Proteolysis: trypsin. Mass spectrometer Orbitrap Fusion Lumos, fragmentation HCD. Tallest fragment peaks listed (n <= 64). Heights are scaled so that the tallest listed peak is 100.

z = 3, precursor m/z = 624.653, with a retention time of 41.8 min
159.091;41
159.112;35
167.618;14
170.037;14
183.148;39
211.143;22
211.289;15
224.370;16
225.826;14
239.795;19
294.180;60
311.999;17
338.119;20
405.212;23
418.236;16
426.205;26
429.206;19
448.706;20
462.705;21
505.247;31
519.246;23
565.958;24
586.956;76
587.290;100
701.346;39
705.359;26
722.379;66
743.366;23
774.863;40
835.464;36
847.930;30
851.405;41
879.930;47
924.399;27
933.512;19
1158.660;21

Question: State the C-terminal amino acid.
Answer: Lysine, written K.

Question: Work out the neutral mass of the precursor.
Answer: First m/z − 1.00728, then × 3: 1870.937 Da.

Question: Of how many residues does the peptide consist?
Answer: Residues: 15.

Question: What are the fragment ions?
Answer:
m/z 294.180: y2 +FK
m/z 722.379: y6
m/z 835.464: y7 +L
m/z 418.236: y7(2+)
m/z 701.346: y11(2+)
m/z 774.863: y12(2+) +M[Oxidation]
m/z 879.930: y14(2+) +PI
m/z 586.956: y14(3+)
m/z 211.143: b2 +LP
m/z 851.405: b7
m/z 426.205: b7(2+)
m/z 519.246: b8(2+) +W
m/z 405.212: y3-H2O
m/z 705.359: y6-NH3
m/z 847.930: y14-CH4SO(2+)
m/z 183.148: a2
m/z 429.206: NGKE internal
m/z 159.091: imm(W)
m/z 587.290: y14(3+)+i

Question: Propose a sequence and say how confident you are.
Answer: LPIM[Oxidation]HQDWLNGKEFK (prob. 0.99)